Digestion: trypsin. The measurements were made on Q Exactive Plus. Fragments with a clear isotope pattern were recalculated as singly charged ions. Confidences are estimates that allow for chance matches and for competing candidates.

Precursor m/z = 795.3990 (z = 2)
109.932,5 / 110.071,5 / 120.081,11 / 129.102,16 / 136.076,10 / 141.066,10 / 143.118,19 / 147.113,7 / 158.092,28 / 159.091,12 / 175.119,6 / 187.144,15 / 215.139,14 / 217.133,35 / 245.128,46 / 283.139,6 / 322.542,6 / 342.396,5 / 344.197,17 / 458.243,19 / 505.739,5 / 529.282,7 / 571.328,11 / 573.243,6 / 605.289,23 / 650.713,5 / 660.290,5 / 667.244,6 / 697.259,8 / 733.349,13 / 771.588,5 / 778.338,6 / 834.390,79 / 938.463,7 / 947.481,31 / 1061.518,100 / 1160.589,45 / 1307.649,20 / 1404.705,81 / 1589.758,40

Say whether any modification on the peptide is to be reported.
Modifications to report: none.

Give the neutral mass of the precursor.
1588.783 Da; that is (m/z − 1.00728) times 2.

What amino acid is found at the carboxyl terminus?
Arginine, written R.

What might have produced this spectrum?
NAPFVNITQAETER - almost certain, 99%

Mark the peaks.
120.081 Imm-F; 158.092 a2; 175.119 y1; 187.144 internal IT-CO; 215.139 internal IT; 217.133 internal PF-CO; 245.128 internal PF; 283.139 b3; 344.197 internal PFV; 458.243 internal PFVN; 529.282 b5; 605.289 y5; 733.349 y6; 834.390 y7; 947.481 y8; 1061.518 y9; 1160.589 y10; 1307.649 y11; 1404.705 y12

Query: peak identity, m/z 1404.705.
m/z 1404.705: y12, the last 12 residues (PFVNITQAETER), charge 1+.

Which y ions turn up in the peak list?
y1, y5, y6, y7, y8, y9, y10, y11 and y12.